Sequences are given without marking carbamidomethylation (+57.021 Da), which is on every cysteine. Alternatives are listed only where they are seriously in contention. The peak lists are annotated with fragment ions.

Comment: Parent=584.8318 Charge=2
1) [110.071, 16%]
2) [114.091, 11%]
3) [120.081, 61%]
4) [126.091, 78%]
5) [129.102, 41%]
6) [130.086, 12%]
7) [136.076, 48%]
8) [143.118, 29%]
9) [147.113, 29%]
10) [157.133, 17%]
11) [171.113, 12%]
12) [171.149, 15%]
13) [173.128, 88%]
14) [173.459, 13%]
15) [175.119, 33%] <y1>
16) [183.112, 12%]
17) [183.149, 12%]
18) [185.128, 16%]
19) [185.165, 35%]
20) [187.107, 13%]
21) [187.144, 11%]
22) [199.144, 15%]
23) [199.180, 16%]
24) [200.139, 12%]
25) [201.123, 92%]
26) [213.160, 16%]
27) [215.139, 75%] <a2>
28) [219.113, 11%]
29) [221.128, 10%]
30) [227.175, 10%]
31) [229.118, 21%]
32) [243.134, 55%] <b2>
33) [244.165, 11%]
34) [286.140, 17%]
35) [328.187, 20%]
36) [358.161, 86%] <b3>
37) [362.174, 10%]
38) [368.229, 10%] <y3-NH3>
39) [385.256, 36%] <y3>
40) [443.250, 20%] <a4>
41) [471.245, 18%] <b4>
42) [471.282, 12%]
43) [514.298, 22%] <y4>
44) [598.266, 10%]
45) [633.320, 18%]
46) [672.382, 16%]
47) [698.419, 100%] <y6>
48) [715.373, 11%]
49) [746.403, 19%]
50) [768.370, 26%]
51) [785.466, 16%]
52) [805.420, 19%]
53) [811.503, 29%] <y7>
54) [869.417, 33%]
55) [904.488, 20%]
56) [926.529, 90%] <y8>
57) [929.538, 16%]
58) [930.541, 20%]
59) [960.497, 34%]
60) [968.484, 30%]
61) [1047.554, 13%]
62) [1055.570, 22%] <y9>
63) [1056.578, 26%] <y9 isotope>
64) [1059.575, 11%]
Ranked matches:
1) IEDIIAEPIR - secure
Modified residues: none
Error: -0.8 ppm
Matched intensity: 35%
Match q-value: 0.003
Observed mass: 1167.649 Da

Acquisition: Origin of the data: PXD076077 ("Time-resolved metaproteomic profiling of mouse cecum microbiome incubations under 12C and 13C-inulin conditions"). The proteins were cleaved with trypsin. Spectra were acquired by HCD fragmentation; the instrument was Orbitrap Fusion.